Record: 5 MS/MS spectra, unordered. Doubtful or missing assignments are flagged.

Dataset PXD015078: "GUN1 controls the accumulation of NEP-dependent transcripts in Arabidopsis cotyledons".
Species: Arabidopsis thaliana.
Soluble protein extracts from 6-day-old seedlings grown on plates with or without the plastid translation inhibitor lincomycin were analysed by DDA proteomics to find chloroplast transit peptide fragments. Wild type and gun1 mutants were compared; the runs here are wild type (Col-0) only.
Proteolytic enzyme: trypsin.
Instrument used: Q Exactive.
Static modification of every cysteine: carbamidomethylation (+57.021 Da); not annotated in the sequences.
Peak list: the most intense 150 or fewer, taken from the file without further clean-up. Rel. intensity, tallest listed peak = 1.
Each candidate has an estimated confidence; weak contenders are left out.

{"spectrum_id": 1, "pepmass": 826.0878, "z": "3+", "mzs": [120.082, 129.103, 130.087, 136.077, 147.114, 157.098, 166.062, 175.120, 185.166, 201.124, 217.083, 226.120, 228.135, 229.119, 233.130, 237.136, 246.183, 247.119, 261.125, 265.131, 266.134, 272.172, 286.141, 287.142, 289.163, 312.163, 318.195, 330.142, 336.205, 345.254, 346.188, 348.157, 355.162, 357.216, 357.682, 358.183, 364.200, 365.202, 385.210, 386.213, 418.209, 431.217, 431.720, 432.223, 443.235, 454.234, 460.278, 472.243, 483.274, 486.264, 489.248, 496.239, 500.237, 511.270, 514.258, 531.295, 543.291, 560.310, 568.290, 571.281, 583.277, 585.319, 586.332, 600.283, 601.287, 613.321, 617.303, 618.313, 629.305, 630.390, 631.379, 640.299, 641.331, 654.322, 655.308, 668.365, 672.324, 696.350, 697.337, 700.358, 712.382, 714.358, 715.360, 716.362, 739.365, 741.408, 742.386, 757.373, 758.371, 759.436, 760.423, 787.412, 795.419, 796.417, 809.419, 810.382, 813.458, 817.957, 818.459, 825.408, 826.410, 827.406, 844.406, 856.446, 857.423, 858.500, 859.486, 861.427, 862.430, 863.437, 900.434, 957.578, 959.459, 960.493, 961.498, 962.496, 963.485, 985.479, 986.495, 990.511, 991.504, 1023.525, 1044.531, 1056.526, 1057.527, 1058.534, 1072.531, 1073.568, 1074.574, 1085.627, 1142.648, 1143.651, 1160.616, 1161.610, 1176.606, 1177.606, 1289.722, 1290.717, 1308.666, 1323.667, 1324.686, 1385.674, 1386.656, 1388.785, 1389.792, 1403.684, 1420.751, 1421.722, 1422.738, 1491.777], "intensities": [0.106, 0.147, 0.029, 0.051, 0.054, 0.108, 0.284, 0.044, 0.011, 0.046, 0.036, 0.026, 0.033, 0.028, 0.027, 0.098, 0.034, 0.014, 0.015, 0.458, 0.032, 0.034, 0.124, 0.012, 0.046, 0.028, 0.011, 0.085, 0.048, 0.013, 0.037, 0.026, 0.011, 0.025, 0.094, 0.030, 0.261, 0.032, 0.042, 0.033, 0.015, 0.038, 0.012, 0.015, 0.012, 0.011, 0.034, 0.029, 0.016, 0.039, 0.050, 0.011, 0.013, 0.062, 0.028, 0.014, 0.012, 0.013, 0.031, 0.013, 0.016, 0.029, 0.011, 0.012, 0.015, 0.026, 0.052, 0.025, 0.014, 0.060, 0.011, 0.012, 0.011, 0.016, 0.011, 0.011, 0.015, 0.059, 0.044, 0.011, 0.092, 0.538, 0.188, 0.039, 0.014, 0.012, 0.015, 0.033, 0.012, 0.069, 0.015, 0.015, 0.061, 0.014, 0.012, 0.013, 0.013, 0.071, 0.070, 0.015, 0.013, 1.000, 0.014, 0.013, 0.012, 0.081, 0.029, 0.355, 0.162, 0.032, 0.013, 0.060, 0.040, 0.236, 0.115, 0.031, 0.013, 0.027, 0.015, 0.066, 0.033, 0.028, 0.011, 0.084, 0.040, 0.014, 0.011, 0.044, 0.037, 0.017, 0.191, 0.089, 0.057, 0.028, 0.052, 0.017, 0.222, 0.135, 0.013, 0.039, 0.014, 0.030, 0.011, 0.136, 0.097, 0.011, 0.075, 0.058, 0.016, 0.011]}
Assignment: unknown
Neutral mass: 2475.242 Da

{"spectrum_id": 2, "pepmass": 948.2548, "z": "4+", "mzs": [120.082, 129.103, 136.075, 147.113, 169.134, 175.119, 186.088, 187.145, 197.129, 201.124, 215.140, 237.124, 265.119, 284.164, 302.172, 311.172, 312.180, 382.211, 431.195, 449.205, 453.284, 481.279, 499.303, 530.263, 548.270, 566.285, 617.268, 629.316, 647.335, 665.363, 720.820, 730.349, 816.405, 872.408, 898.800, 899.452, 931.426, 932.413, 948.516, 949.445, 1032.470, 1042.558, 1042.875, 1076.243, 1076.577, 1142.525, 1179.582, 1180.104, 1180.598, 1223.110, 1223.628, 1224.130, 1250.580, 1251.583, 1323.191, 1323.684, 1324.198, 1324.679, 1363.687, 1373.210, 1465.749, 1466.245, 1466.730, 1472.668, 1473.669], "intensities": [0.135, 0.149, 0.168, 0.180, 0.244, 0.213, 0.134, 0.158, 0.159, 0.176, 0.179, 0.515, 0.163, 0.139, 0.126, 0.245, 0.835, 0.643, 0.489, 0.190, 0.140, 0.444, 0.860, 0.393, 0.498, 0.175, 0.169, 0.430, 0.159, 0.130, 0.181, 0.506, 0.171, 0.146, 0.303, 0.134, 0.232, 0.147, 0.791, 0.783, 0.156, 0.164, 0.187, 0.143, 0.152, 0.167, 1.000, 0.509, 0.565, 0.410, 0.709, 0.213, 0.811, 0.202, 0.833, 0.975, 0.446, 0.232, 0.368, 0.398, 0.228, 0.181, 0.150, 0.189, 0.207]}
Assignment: TYTTVVPVNAVSLSPLLNHVVLGGGQDASAVTTTDHR (0.90)
Theoretical neutral mass: 3788.9697 Da | Neutral mass: 3788.990 Da
Fragment assignments: 136.075 [Imm-Y], 175.119 [y1], 237.124 [a2], 265.119 [b2], 284.164 [TTV-H2O internal], 302.172 [TTV internal], 311.172 [PVN internal], 312.180 [y2], 382.211 [PVNA internal], 449.205 [b4-H2O], 481.279 [PVNAV internal], 548.270 [b5-H2O], 566.285 [b5], 647.335 [b6-H2O], 665.363 [b6], 730.349 [y6], 1042.558 [y31^3], 1223.110 [y24^2], 1323.191 [y26^2], 1323.684 [y26^2 isotope], 1472.668 [y15], 1473.669 [y15 isotope]

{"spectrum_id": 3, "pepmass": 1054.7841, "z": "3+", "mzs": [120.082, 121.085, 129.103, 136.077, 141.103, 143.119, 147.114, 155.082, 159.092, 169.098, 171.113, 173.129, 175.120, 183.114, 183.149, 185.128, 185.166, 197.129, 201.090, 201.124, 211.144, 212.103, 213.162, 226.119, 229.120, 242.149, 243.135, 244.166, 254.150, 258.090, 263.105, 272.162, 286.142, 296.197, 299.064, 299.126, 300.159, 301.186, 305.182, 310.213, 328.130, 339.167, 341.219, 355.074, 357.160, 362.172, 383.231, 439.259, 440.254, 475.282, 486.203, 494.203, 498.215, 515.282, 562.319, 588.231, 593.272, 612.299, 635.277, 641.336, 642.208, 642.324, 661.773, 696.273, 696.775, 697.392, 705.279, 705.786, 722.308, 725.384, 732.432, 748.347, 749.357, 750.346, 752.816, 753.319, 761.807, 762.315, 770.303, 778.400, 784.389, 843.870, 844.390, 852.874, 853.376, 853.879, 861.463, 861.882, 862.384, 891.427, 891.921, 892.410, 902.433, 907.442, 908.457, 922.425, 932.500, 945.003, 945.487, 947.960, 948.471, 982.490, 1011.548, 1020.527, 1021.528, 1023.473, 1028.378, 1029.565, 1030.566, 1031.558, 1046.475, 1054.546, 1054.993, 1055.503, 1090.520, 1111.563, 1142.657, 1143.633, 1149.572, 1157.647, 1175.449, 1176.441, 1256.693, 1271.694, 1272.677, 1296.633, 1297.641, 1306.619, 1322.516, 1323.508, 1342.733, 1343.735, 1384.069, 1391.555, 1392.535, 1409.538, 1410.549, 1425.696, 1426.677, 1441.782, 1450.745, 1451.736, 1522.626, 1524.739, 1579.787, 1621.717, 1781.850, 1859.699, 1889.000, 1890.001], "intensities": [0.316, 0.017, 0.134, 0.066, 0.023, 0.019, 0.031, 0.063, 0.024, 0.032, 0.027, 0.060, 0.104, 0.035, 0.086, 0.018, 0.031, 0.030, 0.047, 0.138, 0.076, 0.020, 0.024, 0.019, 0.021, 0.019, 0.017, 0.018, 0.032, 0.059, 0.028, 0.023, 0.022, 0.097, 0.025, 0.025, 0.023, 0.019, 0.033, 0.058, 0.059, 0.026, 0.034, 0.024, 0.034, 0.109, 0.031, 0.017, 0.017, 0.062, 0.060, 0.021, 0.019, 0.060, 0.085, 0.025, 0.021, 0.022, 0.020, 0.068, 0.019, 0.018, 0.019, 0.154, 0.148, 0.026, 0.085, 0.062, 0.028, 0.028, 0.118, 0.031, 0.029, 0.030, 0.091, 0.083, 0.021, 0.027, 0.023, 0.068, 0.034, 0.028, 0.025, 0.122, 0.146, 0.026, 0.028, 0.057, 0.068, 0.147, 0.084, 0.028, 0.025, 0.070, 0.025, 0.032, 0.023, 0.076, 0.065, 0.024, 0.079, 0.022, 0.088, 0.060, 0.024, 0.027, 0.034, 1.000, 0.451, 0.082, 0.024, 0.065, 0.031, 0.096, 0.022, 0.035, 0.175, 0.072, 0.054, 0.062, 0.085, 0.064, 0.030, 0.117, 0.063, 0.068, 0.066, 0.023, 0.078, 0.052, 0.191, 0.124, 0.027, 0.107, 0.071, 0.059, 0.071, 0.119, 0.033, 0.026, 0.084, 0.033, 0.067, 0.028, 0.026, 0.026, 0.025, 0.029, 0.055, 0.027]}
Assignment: unknown
Neutral mass: 3161.330 Da

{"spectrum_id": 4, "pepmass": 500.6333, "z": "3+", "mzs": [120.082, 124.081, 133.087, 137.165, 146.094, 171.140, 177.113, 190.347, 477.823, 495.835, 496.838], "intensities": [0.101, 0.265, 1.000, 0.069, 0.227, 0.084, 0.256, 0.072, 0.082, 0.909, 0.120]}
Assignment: DSLETVPTIKKLR (0.45)
Neutral mass: 1498.878 Da
Fragment assignments: 477.823 [y8^2]

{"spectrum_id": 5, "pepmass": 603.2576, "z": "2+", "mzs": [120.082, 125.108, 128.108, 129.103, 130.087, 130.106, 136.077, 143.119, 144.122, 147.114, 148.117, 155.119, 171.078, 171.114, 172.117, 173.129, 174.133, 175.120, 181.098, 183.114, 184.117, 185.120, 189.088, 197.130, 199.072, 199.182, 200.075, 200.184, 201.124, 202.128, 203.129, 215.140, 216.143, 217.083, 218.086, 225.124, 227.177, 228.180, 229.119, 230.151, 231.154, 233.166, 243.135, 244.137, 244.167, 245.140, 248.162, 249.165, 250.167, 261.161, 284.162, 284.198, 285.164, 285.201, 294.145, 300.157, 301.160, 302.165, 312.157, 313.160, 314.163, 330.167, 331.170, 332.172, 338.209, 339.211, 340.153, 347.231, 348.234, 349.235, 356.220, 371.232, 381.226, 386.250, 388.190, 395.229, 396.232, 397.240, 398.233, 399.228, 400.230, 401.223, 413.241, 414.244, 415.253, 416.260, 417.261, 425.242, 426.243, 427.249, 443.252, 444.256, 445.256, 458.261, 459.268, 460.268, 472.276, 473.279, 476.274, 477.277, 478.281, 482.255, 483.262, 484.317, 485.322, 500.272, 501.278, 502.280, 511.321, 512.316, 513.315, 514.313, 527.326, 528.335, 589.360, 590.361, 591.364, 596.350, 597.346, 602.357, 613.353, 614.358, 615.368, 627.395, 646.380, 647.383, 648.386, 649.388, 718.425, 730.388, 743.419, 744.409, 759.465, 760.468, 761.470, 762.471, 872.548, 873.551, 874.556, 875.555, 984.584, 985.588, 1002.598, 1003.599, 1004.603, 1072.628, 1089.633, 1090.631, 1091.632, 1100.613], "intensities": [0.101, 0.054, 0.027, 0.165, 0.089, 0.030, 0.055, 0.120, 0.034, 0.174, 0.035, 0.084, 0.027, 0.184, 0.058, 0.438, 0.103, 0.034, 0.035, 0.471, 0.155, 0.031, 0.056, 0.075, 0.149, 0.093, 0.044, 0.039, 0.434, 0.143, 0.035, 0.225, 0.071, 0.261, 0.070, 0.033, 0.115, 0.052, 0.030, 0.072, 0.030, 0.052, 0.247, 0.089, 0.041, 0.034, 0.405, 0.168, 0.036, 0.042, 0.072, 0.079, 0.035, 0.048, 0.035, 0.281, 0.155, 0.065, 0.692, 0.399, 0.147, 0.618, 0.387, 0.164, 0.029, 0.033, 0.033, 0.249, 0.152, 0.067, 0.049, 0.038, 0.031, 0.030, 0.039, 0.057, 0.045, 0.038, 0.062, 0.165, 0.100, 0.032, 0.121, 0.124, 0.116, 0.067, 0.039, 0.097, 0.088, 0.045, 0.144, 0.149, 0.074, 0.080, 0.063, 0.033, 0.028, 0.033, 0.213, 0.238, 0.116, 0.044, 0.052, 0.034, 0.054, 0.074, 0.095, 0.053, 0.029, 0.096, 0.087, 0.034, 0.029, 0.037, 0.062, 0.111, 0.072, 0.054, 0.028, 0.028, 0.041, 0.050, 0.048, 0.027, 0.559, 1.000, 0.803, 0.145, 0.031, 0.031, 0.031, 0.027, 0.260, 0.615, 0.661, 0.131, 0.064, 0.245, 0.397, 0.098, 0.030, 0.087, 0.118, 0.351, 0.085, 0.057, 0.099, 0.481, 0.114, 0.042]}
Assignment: unknown
Neutral mass: 1204.501 Da